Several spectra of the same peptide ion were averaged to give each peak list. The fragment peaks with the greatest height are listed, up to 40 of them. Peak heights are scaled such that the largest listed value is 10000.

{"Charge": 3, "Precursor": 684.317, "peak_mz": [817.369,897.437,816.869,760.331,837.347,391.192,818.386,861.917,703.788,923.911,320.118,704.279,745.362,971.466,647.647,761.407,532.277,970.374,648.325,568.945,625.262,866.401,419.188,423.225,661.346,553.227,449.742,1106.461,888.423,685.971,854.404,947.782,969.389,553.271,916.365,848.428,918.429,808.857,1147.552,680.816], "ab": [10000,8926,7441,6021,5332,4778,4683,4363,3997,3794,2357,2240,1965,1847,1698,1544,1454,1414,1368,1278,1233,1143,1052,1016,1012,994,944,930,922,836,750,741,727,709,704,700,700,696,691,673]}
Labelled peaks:
625.26 y5
837.35 y7
553.23 y9 2+
703.79 y12 2+
760.33 y13 2+
816.87 y14 2+
866.40 y15 2+
923.91 y16 2+
320.12 b3
419.19 b4
532.28 b5
391.19 a4
704.28 y12 2+ M+1
817.37 y14 2+ M+1
Top hit: GFDVIISDVHMPDMDGFR [highly likely, 90%]
Mods: none
Elemental formula: C90H135N23O28S2
Theoretical neutral mass: 2049.9288 Da
Bond coverage: 8 of 17

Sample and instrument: Species: Zea mays. Peptide fragmentation: CID.